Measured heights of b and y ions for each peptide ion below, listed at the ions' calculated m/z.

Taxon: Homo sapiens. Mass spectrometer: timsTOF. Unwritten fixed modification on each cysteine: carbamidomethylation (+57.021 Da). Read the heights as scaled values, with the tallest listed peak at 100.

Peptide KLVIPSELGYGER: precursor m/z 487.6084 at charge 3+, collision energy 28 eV
341.255	91	b3
347.680	97	y6^2+
361.183	60	y3
454.339	55	b4
504.243	27	y9^2+
524.246	67	y4
560.785	71	y10^2+
579.332	54	b11^2+
581.268	100	y5
638.424	38	b6
643.853	40	b12^2+
694.352	27	y6
767.466	49	b7
823.394	28	y7
910.427	34	y8

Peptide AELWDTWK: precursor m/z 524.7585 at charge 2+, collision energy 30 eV
333.192	45	y2
434.240	55	y3
549.267	47	y4
735.346	36	y5
848.430	100	y6
977.473	40	y7

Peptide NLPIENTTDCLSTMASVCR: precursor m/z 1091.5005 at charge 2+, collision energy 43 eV
325.187	62	b3
335.150	48	y2
434.218	39	y3
438.271	45	b4
521.250	82	y4
567.314	48	b5
592.287	100	y5
681.357	27	b6
723.328	64	y6
782.404	51	b7
824.375	33	y7
883.452	18	b8
911.407	78	y8
998.479	35	b9
1024.491	30	y9
1158.510	43	b10
1184.522	40	y10
1271.594	36	b11
1299.549	22	y11
1358.626	15	b12
1400.597	26	y12
1459.673	23	b13
1501.644	14	y13
1590.714	23	b14
1615.687	15	y14
1661.751	25	b15

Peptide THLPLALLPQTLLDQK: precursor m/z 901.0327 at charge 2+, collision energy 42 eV
239.114	12	b2
275.171	6	y2
352.198	100	b3
390.198	10	y3
503.282	10	y4
562.335	12	b5
616.366	10	y5
633.372	8	b6
717.414	9	y6
746.456	9	b7
845.473	15	y7
859.540	27	b8
942.525	30	y8
956.593	10	b9
1055.609	8	y9
1084.651	7	b10
1168.694	13	y10
1185.699	6	b11
1239.731	5	y11
1298.783	10	b12
1449.868	9	y13
1526.894	4	b14
1562.952	3	y14

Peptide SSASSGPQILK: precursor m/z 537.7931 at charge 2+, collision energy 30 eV
260.197	43	y2
333.140	35	b4
373.281	28	y3
501.340	34	y4
574.247	23	b7
598.392	15	y5
655.414	57	y6
702.305	19	b8
742.446	78	y7
815.389	8	b9
829.478	100	y8
900.515	22	y9
928.473	6	b10
987.547	11	y10

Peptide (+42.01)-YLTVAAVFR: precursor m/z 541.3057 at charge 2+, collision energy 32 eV
319.165	10	b2
322.187	12	y2
420.213	27	b3
421.256	18	y3
492.293	7	y4
563.330	45	y5
590.318	11	b5
661.356	10	b6
662.398	62	y6
763.446	100	y7
876.530	14	y8

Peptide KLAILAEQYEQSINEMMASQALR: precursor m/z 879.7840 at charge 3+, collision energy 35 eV
288.203	67	y2
313.223	44	b3
359.240	18	y3
388.708	70	y7^2+
426.307	36	b4
487.299	68	y4
574.331	64	y5
575.771	49	y10^2+
610.429	34	b6
644.351	67	b11^2+
645.368	34	y6
687.867	100	b12^2+
739.471	46	b7
776.408	41	y7
865.952	60	b15^2+
867.530	25	b8
907.449	43	y8
931.472	41	b16^2+
1030.593	57	b9
1036.491	22	y9
1076.027	26	b19^2+
1150.534	12	y10
1175.574	44	b21^2+
1232.117	41	b22^2+
1263.618	46	y11

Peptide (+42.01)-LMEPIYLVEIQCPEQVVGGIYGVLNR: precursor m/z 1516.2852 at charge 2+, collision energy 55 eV
402.246	83	y3
501.314	47	y4
558.336	55	y5
626.322	100	b5
721.399	36	y6
789.385	26	b6
891.505	36	y8
902.469	19	b7
948.526	59	y9
1001.538	36	b8
1047.595	28	y10
1130.580	33	b9
1243.664	38	b10
1500.817	19	y14
1531.754	29	b12

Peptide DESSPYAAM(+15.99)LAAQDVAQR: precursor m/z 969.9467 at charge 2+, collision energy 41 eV
374.215	100	y3
679.257	53	b6
716.369	55	y6
787.406	40	y7
858.443	30	y8
971.527	43	y9
1152.488	20	b11

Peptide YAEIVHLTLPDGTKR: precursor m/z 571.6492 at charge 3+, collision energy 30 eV
202.634	40	y3^2+
235.108	34	b2
337.185	76	y6^2+
357.184	33	b6^2+
364.150	92	b3
393.727	42	y7^2+
413.727	49	b7^2+
444.251	100	y8^2+
461.283	26	y4
464.250	39	b8^2+
477.234	20	b4
500.793	31	y9^2+
569.319	39	b10^2+
569.322	48	y10^2+
576.303	82	b5
576.310	71	y5
618.857	48	y11^2+
673.363	97	y6
675.399	36	y12^2+
713.362	38	b6
739.920	66	y13^2+
775.438	97	y14^2+
786.447	88	y7
826.446	34	b7
887.495	68	y8
927.493	19	b8
1000.579	28	y9
1040.578	18	b9
1137.630	25	b10
1137.637	29	y10
1252.657	33	b11

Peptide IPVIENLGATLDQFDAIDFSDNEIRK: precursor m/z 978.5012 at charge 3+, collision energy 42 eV
310.213	78	b3
423.297	54	b4
504.759	23	y8^2+
552.339	91	b5
562.273	52	y9^2+
618.815	92	y10^2+
659.383	56	y5
666.382	74	b6
774.410	34	y6
779.466	100	b7
836.488	22	b8
861.442	29	y7
906.924	84	y15^2+
907.525	27	b9
1008.511	53	y8
1008.572	33	b10
1078.019	71	y19^2+
1123.538	68	y9
1236.622	26	y10
1236.683	22	b12
1256.104	53	y22^2+
1307.659	31	y11
1312.646	61	y23^2+
1362.180	60	y24^2+
1422.686	30	y12

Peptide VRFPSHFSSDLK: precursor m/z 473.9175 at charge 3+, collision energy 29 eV
256.177	21	b2
260.197	15	y2
362.698	68	b6^2+
403.245	33	b3
417.211	13	y7^2+
436.232	35	b7^2+
462.256	25	y4
479.748	43	b8^2+
500.298	7	b4
509.254	19	y9^2+
523.264	22	b9^2+
549.288	12	y5
580.778	100	b10^2+
582.788	16	y10^2+
587.330	68	b5
637.320	20	b11^2+
696.356	22	y6
724.389	26	b6
833.415	18	y7
920.447	22	y8
1045.521	14	b9
1160.548	7	b10

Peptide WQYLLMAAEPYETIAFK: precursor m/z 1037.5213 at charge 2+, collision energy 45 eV
294.181	23	y2
315.145	100	b2
365.218	33	y3
478.208	74	b3
478.302	34	y4
579.350	17	y5
591.293	59	b4
704.377	78	b5
708.393	18	y6
835.417	42	b6
871.456	20	y7
906.454	53	b7
968.509	67	y8
977.491	62	b8
1097.551	42	y9
1106.534	48	b9
1168.589	48	y10
1203.587	18	b10
1239.626	44	y11
1370.666	29	y12
1483.750	11	y13
1596.740	31	b13
1596.834	16	y14